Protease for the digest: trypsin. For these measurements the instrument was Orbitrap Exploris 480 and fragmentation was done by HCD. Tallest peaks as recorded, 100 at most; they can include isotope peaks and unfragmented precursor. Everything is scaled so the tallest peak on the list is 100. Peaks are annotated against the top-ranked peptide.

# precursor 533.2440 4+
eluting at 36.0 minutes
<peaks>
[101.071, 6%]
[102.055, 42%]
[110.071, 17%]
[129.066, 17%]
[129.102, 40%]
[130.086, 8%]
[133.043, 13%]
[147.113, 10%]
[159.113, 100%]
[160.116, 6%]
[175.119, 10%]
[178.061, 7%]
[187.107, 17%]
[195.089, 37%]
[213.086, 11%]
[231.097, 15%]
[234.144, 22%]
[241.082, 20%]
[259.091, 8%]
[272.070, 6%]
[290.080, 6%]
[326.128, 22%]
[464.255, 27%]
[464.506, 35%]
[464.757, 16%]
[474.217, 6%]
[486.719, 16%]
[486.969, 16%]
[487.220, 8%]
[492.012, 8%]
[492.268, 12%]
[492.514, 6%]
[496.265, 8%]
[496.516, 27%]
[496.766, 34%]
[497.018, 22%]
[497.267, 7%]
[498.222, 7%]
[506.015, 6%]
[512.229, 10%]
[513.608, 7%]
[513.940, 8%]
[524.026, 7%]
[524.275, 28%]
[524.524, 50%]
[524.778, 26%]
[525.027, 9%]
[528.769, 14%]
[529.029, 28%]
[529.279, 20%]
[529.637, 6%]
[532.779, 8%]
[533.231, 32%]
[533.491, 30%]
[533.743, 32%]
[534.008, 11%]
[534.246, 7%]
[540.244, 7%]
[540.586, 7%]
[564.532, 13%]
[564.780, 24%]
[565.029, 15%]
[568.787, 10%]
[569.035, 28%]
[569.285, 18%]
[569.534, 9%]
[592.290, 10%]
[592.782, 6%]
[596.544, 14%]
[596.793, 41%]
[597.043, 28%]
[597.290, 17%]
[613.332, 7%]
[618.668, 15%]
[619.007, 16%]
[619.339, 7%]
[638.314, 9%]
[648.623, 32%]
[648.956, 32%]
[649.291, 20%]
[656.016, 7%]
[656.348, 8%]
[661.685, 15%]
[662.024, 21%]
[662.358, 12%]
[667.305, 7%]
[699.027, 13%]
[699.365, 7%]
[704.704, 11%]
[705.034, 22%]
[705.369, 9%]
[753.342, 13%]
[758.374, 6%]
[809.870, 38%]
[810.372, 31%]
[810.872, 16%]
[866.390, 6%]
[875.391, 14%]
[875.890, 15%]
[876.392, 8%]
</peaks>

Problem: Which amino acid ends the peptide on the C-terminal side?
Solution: It is lysine (K).

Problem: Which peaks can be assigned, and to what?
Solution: y1 +K = 147.113, y2 +S = 234.144, y5 +FQE = 638.314, y6 +D = 753.342, y8²⁺ +GH = 474.217, y11²⁺ +KEE = 667.305, y14²⁺ +PST = 809.870, y14³⁺ = 540.244, y15²⁺ +M = 875.391, y17³⁺ +GH = 648.623, y17⁴⁺ = 486.719, b2 +SV = 187.107, b5 +GHM = 512.229, b14³⁺ = 498.222, y1-H2O = 129.102, y1-NH3 = 130.086, y15-H2O²⁺ = 866.390, a2 = 159.113, int(GHM) = 326.128, immonium Q = 101.071, immonium E = 102.055, immonium H = 110.071, a2 M+1 = 160.116, y17⁴⁺ M+1 = 486.969, y17⁴⁺ M+2 = 487.220, y17³⁺ M+1 = 648.956, y17³⁺ M+2 = 649.291, y14²⁺ M+1 = 810.372, y14²⁺ M+2 = 810.872, y15²⁺ M+1 = 875.890, y15²⁺ M+2 = 876.392

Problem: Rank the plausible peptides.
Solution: SVGHMPSTKEEGHDFQESK
Chance of being right: 0.99
Could also be: -